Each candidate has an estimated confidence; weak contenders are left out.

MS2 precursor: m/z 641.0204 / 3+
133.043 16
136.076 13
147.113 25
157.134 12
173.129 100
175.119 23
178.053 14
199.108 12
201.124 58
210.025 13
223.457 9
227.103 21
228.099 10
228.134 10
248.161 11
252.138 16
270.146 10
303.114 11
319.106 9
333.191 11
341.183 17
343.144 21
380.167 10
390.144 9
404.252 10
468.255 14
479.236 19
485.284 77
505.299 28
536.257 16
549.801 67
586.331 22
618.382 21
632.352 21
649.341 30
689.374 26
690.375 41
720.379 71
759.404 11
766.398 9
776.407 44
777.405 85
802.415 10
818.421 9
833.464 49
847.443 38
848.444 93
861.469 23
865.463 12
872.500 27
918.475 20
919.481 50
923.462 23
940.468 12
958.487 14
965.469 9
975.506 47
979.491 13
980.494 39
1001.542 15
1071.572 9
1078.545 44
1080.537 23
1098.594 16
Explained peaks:
147.11,y1 +K
861.47,y8
975.51,y9 +N
380.17,b3 +[Carbamyl]-QAH
479.24,b4 +V
536.26,b5 +G
649.34,b6 +I
720.38,b7 +A
833.46,b8 +L
958.49,y9-NH3
1071.57,y10-NH3
ID: [Carbamyl]-QAHVGIALLNGTEEGLKK
Assignment confidence: 0.85
Elemental formula: C83H141N25O27 | Monoisotopic mass: 1920.0429 Da | Error: -1.8 ppm | Matched intensity: 19% | Bonds covered: 9 of 17 | Protein match: Endoplasmic reticulum transmembrane helix translocase (SPF1, P39986) | Organism: Saccharomyces cerevisiae | Neutral mass: 1920.039 Da | Stretches of unproven order: Q1-H3, G11-K17

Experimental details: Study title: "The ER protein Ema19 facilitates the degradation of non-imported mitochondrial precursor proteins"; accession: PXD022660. Species listed for the study: Chlamydomonas reinhardtii and Saccharomyces cerevisiae. The proteins had been digested by trypsin. The mass spectrometer used for acquisition was Q Exactive HF. Fragments with a clear isotope pattern were recalculated as singly charged ions.